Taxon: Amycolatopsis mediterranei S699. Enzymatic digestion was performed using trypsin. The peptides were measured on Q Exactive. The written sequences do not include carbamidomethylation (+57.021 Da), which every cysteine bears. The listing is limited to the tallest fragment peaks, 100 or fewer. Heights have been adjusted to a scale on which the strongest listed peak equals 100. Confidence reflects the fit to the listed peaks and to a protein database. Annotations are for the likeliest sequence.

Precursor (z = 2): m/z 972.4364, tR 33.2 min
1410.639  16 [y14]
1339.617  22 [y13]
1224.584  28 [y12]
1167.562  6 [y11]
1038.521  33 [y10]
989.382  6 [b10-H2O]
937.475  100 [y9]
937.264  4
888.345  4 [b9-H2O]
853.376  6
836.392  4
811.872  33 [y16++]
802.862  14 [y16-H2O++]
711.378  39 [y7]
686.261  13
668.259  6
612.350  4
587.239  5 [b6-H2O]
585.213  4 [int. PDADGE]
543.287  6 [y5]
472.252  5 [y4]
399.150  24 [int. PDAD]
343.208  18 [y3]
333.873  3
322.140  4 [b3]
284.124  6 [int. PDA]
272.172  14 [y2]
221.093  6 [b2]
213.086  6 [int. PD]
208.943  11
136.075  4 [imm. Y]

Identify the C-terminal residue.
R, that is, arginine.

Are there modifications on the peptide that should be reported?
No modifications to list.

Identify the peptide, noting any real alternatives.
YGTPDADGETPEPAAEAPR
Chance of being right: 0.99